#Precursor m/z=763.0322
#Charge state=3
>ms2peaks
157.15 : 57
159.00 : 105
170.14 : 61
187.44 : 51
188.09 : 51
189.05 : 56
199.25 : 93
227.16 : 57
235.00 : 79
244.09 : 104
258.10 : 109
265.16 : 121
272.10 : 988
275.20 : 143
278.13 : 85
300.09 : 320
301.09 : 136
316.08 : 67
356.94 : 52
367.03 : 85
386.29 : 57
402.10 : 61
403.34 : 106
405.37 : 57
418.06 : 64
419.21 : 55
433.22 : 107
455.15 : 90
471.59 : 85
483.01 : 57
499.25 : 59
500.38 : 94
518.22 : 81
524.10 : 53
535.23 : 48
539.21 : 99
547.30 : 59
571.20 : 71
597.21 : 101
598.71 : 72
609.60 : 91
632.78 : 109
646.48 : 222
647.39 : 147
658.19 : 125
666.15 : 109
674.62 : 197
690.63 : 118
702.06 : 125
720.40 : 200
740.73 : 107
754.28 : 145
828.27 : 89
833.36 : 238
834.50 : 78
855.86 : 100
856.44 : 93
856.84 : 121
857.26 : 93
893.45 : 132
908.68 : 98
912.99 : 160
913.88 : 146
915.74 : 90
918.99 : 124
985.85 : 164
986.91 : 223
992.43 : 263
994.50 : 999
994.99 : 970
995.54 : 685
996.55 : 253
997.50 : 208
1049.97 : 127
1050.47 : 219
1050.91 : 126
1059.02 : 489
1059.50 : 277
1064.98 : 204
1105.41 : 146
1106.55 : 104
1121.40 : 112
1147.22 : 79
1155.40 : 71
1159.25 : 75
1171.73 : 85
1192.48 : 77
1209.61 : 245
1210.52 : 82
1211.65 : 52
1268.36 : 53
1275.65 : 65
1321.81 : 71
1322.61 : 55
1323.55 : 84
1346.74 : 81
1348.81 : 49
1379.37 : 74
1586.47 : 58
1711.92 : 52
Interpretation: (cam)-LEYNYNSHNVYIMADKQK [more likely than not, 75%] or LE(cam)YNYNSHNVYIMADKQK [less likely, 10%] or other [less likely, 15%]
Too few site-determining ions to place the modification firmly.
Protein's organism: Aequorea victoria
Measured neutral mass: 2286.075 Da
Ion assignments (top candidate):
y(2) 275.20
y(3) 403.34
y(4) 518.22
y(6) 720.40
y(7) 833.36
y(8) 996.55
y(10) 1209.61
y(11) 1346.74
y(14)++ 855.86
y(15)++ 912.99
y(16)++ 994.50
y(17)++ 1059.02
b(2) 300.09
b(9) 1192.48
b(9)++ 597.21
b(10)++ 646.48
y(2)-NH3 258.10
y(3)-NH3 386.29
y(4)-H2O 500.38
y(17)-H2O++ 1049.97
a(2) 272.10
y(7) 13C 834.50
y(10) 13C 1210.52

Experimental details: The biological material was derived from Arabidopsis thaliana. Conditions of this sample: material: seedlings (2-week-old); extract: anti-GFP immunoprecipitate. Enzyme: trypsin. The mass spectrometer used for acquisition was Orbitrap Fusion. Fragment tolerance: 0.5 m/z.